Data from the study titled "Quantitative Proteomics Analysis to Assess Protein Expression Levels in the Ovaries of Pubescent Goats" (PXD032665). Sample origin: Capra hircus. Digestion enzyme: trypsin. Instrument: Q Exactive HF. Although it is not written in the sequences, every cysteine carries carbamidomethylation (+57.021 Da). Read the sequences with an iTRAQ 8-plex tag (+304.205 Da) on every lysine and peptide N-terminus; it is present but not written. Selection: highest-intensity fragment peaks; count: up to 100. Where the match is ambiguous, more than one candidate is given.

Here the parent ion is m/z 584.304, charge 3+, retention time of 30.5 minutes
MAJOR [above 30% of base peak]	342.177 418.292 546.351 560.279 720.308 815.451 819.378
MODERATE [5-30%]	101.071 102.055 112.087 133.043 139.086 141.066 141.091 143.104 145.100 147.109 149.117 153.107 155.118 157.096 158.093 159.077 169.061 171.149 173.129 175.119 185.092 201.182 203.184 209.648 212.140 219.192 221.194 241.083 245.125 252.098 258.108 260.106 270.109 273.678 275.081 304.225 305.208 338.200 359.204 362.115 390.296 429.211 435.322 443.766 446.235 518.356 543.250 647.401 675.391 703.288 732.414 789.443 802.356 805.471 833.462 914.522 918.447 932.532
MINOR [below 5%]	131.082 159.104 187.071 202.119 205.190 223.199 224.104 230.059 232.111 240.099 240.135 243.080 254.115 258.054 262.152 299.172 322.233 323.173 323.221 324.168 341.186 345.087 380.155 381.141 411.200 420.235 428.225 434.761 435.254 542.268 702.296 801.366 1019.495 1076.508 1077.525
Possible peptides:
#1 LQEGTVVCNSPSR - 0.99
Formula: C65[13C]7H123N22[15N]O25S
Theoretical neutral mass: 1749.8986 Da
Intensity explained: 72%
Bonds covered: 12 of 12
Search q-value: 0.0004
Observed mass: 1749.890 Da
Stretches of unproven order: none
Explained peaks:
  418.292 b1
  720.308 y6
  546.351 b2
  819.378 y7
  815.451 b5-H2O
  560.279 y5
  342.177 y3-NH3
  359.204 y3
  101.071 immonium Q
  833.462 b5
  732.414 b4
  446.235 y4
  133.043 immonium C(cam)
  175.119 y1
  675.391 b3
  102.055 immonium E
  703.288 y6-NH3
  390.296 a1
  918.447 y8
  543.250 y5-NH3
  275.081 internal CN
  185.092 internal SP
  932.532 b6
  805.471 a5
  245.125 y2-NH3
  157.096 internal SP-CO
  429.211 y4-NH3
  260.106 internal VC
  158.093 y1-NH3
  802.356 y7-NH3
  169.061 internal EG-H2O
  258.108 internal QE
  518.356 a2
  362.115 internal CNS
  914.522 b6-H2O
  647.401 a3
  112.087 immonium R-NH3
  141.066 internal GT-H2O
  159.077 internal GT
  428.225 y4-H2O
  131.082 internal GT-CO
  1076.508 y10
  262.152 y2
  1019.495 y9
  542.268 y5-H2O
  702.296 y6-H2O
  187.071 internal EG
  240.099 internal QE-H2O
  801.366 y7-H2O
  232.111 internal VC-CO